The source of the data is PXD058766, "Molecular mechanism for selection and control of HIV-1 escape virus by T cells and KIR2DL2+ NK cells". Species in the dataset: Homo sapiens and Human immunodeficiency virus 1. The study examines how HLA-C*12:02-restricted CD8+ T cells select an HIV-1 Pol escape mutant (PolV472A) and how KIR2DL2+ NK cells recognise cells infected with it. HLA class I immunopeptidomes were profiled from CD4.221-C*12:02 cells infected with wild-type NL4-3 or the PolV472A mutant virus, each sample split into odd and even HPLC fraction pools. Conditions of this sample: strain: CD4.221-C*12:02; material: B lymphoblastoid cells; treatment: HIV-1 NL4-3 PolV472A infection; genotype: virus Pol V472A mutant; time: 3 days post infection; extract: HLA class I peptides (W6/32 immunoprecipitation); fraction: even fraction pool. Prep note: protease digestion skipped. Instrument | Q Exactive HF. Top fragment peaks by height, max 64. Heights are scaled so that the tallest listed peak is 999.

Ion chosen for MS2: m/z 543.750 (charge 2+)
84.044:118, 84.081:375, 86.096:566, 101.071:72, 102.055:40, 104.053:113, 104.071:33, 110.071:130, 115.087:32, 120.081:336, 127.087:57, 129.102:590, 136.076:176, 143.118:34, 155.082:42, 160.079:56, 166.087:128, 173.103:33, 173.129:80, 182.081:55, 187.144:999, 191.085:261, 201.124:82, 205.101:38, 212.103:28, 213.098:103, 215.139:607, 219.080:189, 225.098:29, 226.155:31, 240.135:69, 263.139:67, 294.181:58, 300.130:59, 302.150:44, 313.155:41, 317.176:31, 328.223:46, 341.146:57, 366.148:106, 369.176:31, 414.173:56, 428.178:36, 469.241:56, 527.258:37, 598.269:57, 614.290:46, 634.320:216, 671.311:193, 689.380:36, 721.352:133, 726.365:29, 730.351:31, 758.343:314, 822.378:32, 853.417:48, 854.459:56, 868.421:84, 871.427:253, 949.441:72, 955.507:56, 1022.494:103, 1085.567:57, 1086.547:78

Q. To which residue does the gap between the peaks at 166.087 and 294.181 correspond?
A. They sit 128.094 apart, and that matches lysine (K) (residue mass 128.095).

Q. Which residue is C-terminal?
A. The residue is phenylalanine (F).

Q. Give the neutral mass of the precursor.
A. Evaluating 2 × (m/z − 1.00728) gives 1085.485 Da.

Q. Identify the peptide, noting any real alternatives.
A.
1. M[Oxidation]AFSPNEKF (0.99)

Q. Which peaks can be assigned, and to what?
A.
mz,ion
166.09,y1+
294.18,y2+
634.32,y5+
721.35,y6+
868.42,y7+
219.08,b2+
366.15,b3+
155.08,b2-CH4SO+
302.15,b3-CH4SO+
191.09,a2+
341.15,int(PNE)
428.18,int(SPNE)
469.24,int(PNEK)
84.04,imm. E-H2O
84.08,imm. K-NH3
102.06,imm. E
104.05,imm. M
120.08,imm. F
Likely also present: MTKKPGMFF (2+), giving y2+ 313.16, y5+ 598.27, y6+ 726.37, y7+ 854.46, y8+ 955.51